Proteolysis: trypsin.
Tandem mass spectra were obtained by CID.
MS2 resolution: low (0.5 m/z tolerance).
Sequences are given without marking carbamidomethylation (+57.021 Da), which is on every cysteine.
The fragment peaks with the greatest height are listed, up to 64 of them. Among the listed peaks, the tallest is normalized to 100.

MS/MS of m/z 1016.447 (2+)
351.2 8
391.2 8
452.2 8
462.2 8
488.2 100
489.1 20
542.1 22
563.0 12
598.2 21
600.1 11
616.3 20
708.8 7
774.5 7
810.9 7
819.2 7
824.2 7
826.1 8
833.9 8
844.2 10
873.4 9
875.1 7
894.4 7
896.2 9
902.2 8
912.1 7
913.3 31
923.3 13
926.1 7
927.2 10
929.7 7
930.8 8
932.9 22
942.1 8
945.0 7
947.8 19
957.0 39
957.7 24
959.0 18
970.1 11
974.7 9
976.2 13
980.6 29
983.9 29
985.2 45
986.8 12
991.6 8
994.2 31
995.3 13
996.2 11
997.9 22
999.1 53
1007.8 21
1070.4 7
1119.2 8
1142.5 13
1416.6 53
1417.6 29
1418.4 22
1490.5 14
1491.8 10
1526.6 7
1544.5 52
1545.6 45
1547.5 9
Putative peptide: APEEDKKDVECDQPPSST (confidence 0.90)
Modified residues: only the fixed ones
Formula: C82H130N22O36S
Share of listed intensity explained: 45%
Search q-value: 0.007
Order not fixed by the main ion series: A1-P2, E3-D5, K6-D8, V9-D12, P15-S17
Marked peaks: y4 at 391.2 | y5 at 488.2 | y5 iso1 at 489.1 | b5 at 542.1 | y6-H2O at 598.2 | y6 at 616.3 | b12++ at 708.8 | b8-NH3 at 896.2 | b8 at 913.3 | y16-H2O++ at 923.3 | y16++ at 932.9 | b17++ at 957.0 | b12 at 1416.6 | b12 iso1 at 1417.6 | y13 at 1490.5 | b13-H2O at 1526.6 | b13 at 1544.5 | b13 iso1 at 1545.6